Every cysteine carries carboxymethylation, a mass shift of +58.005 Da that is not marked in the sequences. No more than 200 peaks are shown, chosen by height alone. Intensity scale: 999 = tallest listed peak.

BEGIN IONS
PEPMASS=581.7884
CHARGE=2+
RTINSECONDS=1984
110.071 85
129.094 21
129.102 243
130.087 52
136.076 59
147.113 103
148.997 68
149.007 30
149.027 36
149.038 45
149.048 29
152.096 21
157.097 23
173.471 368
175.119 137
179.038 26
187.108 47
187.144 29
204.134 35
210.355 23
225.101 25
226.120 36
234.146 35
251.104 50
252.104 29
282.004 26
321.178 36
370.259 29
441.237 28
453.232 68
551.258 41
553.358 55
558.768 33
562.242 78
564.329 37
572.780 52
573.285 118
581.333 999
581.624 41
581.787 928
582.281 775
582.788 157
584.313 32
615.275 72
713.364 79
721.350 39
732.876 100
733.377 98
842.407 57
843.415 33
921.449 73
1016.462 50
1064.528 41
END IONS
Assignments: 147.113 y1, 234.146 y2, 321.178 y3, 921.449 y8, 584.313 b5, 713.364 b6, 842.407 b7, 1016.462 b9, 129.102 y1-H2O, 130.087 y1-NH3, 562.242 y5-NH3, 225.101 b2-NH3, 572.780 prec-H2O++, 573.285 prec-NH3++, 581.787 prec++, 843.415 b7 M+1
Hits:
- [+27.9949]-RGTQLEESSK (confidence 0.70)
- RGT[+27.9949]QLEESSK (confidence 0.10)
Observed mass: 1161.562 Da

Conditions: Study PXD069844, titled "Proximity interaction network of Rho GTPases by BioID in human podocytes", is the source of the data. Sampled organism(s): Homo sapiens. Conditions of this sample: material: immortalized podocytes, streptavidin pulldown; treatment: BioID bait Rac1; genotype: nucleotide-free mutant. Proteolysis: trypsin. Recorded on Orbitrap Fusion.